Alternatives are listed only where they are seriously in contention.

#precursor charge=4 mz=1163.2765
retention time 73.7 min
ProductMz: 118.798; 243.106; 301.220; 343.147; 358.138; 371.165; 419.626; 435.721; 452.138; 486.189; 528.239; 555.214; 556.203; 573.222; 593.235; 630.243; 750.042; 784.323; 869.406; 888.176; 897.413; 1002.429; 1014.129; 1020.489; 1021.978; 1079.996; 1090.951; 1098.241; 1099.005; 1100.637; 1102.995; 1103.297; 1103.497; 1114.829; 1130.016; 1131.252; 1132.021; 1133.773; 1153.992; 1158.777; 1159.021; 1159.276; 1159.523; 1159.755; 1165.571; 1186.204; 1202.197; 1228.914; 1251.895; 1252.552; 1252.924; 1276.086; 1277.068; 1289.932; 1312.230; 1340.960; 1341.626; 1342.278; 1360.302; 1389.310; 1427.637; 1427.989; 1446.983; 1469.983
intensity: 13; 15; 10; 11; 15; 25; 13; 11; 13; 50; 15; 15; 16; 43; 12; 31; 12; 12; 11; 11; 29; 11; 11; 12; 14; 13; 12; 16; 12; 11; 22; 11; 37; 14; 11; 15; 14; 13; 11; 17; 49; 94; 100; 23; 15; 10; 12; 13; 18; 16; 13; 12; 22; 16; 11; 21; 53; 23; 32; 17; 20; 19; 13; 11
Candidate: (cam)-ANQDSGPGLSLEEFIAFEHPEEVDYMTEFVIQEALEEHDK
Match confidence: 0.40
Lower-ranked matches: other - 0.60
Peak labels:
b(2) 243.106
b(3) 371.165
b(4) 486.189
y(4) 528.239
b(5)-H2O 555.214
b(5)-NH3 556.203
b(5) 573.222
b(6) 630.243
b(8) 784.323
a(9) 869.406
b(9) 897.413
b(20) 2+ 1099.005
parent-H2O 4+ 1158.777
parent-NH3 4+ 1159.021
parent-NH3 4+ isotope 1159.276
parent-NH3 4+ 2nd isotope 1159.523
y(31) 3+ 1251.895
y(21) 2+ 1276.086
y(34) 3+ 1340.960
y(38) 3+ 1469.983

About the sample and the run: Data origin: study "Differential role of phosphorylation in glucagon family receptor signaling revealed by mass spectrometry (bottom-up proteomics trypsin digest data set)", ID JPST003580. Species: Homo sapiens. Experimental condition: strain: FreeStyle 293-F; material: cells; treatment: vehicle (DMSO); time: 10 min. The sample was digested using trypsin.